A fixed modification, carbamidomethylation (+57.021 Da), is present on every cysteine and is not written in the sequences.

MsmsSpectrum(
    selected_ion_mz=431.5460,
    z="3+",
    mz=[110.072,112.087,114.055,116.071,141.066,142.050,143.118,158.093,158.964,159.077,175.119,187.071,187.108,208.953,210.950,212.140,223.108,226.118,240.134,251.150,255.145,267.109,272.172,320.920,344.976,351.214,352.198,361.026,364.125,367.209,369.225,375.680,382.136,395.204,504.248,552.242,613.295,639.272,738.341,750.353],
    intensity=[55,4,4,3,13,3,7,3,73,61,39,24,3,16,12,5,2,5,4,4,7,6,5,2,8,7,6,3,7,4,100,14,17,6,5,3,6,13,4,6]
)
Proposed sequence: DAVSGLHEDPPR
Match probability: 99%
Modified residues: none
Calculated monoisotopic mass: 1291.6157 Da
Precursor mass error: +0.4 ppm
Matched intensity: 68%
Bond coverage: 7 of 11
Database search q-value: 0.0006
From protein: Beta-glucuronidase (Gusb, P06760)
Residues: 540-551
Taxon: Rattus norvegicus
Observed mass: 1291.616 Da
Order not shown by the fragments: D1-A2, S4-L6, E8-D9
Fragment assignments:
immonium H: 110.072
immonium R-NH3: 112.087
y(1)-NH3: 158.093
a(2): 159.077
y(1): 175.119
b(2): 187.071
int(VS): 187.108
int(LH): 251.150
y(2)-NH3: 255.145
int(HE): 267.109
y(2): 272.172
y(3)-H2O: 351.214
y(3)-NH3: 352.198
int(HED-H2O): 364.125
y(3): 369.225
y(6)^2+: 375.680
int(HED): 382.136
int(SGLH): 395.204
y(9)^2+: 504.248
y(5): 613.295
y(6): 750.353

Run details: The sample was obtained from Rattus norvegicus. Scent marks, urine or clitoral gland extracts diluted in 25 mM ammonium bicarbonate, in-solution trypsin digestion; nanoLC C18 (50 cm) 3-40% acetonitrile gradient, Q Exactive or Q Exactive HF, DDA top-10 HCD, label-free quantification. Recorded for this sample: method: nanoLC-MS/MS, data-dependent acquisition, label-free. The digest was prepared with trypsin.